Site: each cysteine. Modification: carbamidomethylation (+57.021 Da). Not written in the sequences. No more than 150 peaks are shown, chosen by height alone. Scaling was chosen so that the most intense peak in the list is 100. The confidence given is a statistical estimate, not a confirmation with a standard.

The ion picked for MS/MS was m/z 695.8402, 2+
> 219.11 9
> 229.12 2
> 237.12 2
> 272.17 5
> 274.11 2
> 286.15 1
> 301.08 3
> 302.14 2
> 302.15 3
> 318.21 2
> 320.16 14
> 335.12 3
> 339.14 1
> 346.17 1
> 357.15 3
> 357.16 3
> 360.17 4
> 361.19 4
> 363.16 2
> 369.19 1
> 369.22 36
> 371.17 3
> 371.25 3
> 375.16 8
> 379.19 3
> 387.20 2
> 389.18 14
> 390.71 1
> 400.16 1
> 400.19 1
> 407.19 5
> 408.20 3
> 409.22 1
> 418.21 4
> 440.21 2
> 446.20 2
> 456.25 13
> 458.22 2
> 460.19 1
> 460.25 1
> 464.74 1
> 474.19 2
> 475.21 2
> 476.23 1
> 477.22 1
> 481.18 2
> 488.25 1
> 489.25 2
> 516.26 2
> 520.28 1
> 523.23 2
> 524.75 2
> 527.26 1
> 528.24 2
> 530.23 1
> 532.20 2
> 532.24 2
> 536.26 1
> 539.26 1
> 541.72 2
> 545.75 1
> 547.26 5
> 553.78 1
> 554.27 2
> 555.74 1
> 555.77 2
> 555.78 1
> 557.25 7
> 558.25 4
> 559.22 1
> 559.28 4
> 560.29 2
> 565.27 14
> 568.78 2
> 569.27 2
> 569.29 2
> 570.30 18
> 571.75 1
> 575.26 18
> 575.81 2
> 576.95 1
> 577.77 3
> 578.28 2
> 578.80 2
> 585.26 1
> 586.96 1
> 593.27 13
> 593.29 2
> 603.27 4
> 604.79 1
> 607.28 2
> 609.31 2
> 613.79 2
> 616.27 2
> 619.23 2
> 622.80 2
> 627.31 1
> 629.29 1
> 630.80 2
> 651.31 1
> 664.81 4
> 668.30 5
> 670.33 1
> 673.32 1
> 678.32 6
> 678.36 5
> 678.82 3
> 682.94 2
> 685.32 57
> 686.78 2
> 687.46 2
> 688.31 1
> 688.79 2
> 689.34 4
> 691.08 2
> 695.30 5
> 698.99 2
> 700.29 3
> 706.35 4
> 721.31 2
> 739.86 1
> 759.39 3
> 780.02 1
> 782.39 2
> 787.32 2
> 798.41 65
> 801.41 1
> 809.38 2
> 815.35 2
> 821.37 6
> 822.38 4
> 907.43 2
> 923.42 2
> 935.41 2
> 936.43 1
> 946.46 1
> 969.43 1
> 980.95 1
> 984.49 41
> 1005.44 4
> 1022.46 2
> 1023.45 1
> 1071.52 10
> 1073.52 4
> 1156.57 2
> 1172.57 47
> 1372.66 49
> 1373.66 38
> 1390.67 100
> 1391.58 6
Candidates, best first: {"FATSWLDNSPPR": 0.99}
Formula: C63H91N17O19 | Monoisotopic mass: 1389.6677 Da | Share of listed intensity explained: 63% | Bond coverage: 9 of 11 | Source protein: Uncharacterized oxidoreductase YNL181W (PBR1, P53878) | Position in protein: 124-135 | Observed mass: 1389.666 Da | Residues the ladder does not order: F1-A2, P11-R12
Assignments:
272.17  y2
369.22  y3
456.25  y4
570.30  y5
685.32  y6
798.41  y7
984.49  y8
1071.52  y9
536.26  y9++
1172.57  y10
219.11  b2
320.16  b3
407.19  b4
593.27  b5
706.35  b6
821.37  b7
935.41  b8
1022.46  b9
668.30  y6-NH3
390.71  y7-H2O++
527.26  y9-H2O++
577.77  y10-H2O++
613.79  y11-NH3++
302.15  b3-H2O
389.18  b4-H2O
575.26  b5-H2O
1005.44  b9-NH3
565.27  a5
678.36  a6
907.43  a8
1390.67  precursor
229.12  internal-LD
357.15  internal-TSW-H2O
375.16  internal-TSW
387.20  internal-SWL
446.20  internal-ATSW
488.25  internal-TSWL
408.20  b4 isotope
578.28  y10-H2O++ isotope
822.38  b7 isotope

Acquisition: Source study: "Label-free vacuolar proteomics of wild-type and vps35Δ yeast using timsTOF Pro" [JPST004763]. Sample source (organism): Saccharomyces cerevisiae. The sample: strain: BY4741; material: isolated vacuoles; genotype: vps35 deletion; time: stationary phase. Digestion of the proteins employed trypsin. The data come from timsTOF Pro.